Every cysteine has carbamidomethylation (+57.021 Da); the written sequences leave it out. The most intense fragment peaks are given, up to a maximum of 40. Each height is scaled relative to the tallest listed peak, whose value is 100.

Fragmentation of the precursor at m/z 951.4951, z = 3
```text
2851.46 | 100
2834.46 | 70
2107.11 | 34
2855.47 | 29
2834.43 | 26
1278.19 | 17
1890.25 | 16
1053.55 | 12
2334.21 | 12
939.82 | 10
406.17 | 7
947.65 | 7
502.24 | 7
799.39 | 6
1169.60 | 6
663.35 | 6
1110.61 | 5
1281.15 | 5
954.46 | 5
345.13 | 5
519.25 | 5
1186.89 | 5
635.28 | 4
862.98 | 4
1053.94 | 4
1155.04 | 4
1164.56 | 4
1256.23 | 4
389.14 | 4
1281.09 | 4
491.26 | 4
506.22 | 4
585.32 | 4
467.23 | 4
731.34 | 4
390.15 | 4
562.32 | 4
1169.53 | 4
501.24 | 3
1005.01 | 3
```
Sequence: QYNLDLPNTAGDILFGKFGIEAGKDR [tentative]
Measured neutral mass: 2851.463 Da
Assigned peaks: 1053.55 -> y20^2, 2334.21 -> y22, 406.17 -> b3, 502.24 -> b4-17, 1281.15 -> y24^2, 519.25 -> b4, 389.14 -> b3-17, 491.26 -> a4, 1169.53 -> b11-18, 501.24 -> b4-18, 1005.01 -> y19^2

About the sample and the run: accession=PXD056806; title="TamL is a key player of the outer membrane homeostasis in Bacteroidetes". The analysed material came from Flavobacterium johnsoniae. Sample details: medium: CYE medium. Cleavage enzyme: trypsin. The peptides were measured on timsTOF Pro.